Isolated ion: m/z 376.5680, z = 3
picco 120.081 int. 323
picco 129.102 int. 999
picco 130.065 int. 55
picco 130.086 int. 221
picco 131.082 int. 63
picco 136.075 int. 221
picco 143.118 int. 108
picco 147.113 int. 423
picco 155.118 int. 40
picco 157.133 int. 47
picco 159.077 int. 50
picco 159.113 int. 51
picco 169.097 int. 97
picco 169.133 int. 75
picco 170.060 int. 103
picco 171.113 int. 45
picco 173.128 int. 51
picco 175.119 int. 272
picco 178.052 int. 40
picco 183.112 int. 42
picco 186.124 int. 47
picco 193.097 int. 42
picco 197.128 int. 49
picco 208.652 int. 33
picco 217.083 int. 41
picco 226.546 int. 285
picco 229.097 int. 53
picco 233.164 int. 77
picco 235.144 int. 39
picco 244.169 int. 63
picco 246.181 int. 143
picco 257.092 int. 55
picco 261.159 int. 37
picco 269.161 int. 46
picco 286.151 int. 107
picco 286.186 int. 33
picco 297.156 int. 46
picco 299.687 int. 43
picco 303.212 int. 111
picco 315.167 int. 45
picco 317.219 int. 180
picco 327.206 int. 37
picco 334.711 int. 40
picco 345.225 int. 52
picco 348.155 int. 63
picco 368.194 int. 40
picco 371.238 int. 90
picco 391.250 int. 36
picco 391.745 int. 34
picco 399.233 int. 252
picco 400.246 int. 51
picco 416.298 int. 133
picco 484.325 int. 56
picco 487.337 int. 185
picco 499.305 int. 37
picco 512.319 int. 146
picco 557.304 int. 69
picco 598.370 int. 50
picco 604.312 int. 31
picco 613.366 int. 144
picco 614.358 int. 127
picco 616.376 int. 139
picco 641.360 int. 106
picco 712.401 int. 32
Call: EILREALRK (98%)
Modifications: none
Molecular formula: C49H90N16O14
Monoisotopic mass: 1126.6822 Da
Precursor error: -0.1 ppm
Intensity explained: 46%
Bonds covered: 5 of 8
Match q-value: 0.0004
Order not shown by the fragments: E1-R4
Peak annotations:
- y1-H2O+, 129.102
- y1+, 147.113
- internal LRE, 399.233
- y1-NH3+, 130.086
- y4+, 487.337
- b4+, 512.319
- a5+, 613.366
- y5+, 616.376
- y3+, 416.298
- y2+, 303.212
- b5+, 641.360
- y4++, 244.169
- a4+, 484.325
- y5-H2O+, 598.370
- y5-H2O++, 299.687
- y2-NH3+, 286.186
- y3++, 208.652
- b6+, 712.401

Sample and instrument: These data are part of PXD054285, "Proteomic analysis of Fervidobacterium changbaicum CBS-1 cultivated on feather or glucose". Sample from Fervidobacterium changbaicum. Sample conditions: strain: CBS-1; genome: CP026721. Proteins were proteolysed with trypsin. The mass spectrometer was Orbitrap Exploris 480.